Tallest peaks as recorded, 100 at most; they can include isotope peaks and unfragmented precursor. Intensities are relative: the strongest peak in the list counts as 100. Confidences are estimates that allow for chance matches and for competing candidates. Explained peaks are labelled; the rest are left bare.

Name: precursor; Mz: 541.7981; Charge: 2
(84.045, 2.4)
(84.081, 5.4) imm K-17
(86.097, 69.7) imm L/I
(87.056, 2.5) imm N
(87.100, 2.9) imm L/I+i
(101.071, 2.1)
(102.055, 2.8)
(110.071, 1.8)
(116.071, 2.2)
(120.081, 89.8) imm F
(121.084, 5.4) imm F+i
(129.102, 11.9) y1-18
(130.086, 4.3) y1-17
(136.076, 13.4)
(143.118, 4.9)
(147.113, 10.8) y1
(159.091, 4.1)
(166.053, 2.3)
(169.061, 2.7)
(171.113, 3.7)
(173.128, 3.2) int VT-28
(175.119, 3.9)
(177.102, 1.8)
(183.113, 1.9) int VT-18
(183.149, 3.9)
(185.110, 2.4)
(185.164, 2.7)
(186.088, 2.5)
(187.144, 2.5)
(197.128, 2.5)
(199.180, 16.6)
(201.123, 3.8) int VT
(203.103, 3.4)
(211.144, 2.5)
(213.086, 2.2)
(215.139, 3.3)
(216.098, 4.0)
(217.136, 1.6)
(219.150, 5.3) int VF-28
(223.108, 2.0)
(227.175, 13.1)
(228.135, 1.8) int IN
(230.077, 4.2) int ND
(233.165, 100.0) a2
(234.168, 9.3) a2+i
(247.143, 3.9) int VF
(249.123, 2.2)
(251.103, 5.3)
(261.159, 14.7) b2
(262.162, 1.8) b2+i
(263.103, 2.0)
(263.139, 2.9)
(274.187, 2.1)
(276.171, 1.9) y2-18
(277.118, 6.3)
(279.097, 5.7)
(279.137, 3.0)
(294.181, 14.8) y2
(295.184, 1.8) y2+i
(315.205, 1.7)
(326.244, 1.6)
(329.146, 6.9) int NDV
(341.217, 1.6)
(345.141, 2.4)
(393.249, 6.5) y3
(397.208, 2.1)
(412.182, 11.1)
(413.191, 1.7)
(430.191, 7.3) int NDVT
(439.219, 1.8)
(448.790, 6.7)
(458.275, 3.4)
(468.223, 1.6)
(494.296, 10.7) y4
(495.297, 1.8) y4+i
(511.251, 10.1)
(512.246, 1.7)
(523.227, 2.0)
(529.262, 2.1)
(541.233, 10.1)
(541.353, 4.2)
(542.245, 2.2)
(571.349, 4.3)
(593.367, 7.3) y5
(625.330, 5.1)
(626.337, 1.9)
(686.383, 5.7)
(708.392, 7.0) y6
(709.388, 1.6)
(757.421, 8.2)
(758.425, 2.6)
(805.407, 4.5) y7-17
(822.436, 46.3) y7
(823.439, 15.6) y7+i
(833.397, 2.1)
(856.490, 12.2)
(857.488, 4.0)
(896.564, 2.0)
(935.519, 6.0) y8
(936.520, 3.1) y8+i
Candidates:
1) FINDVTVFK, very high, 99%
Modified residues: none
Elemental formula: C52H79N11O14
Calculated mass: 1081.5808 Da
Source protein: Insulin-degrading enzyme (PSYICH_LOCUS4806, A0A9P0CLR2)
Neutral mass: 1081.582 Da
Stretches of unproven order: none

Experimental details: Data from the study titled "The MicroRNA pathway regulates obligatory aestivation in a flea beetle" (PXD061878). Species sampled: Psylliodes chrysocephalus. Experimental condition: material: whole body, adult females (pool of 4). Proteins were digested with trypsin. Instrument and fragmentation method: Q Exactive, HCD.